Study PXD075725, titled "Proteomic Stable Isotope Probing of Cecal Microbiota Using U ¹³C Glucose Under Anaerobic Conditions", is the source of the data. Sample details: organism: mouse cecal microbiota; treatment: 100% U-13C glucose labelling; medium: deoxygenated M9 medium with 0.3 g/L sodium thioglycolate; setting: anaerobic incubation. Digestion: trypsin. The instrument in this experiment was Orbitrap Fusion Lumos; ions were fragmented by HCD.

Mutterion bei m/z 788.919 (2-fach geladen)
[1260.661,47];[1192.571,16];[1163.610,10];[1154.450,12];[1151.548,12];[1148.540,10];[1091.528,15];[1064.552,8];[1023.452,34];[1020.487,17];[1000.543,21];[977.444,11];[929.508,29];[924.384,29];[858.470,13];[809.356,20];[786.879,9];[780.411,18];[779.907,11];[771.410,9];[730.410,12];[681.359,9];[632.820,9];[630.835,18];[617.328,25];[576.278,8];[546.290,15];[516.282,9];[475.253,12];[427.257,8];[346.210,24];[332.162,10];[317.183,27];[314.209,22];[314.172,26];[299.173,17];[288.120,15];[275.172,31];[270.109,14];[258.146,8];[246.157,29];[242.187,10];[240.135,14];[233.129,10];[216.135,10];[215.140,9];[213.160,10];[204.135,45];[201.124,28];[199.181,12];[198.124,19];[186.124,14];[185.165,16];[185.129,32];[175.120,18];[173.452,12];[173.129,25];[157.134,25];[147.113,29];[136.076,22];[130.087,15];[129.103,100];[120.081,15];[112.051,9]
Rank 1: KSTPYAAQLAAEAAGK
Probability correct: 0.99
Competing matches: -
Modifications: none
Chemical formula: C69H113N19O23
Theoretical neutral mass: 1575.8257 Da
Backbone bonds with an ion: 14 of 15
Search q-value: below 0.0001
Precursor neutral mass: 1575.823 Da
Assigned peaks:
147.11: y1
204.14: y2
275.17: y3
346.21: y4
475.25: y5
546.29: y6
617.33: y7
730.41: y8
858.47: y9
929.51: y10
1000.54: y11
1163.61: y12
1260.66: y13
630.84: y13 2+
681.36: y14 2+
216.14: b2
317.18: b3
516.28: b10 2+
129.10: y1-H2O
130.09: y1-NH3
186.12: y2-H2O
258.15: y3-NH3
198.12: b2-H2O
299.17: b3-H2O
780.41: p-NH3 2+
157.13: internal LA-CO
185.13: internal LA
332.16: internal PYA
136.08: imm Y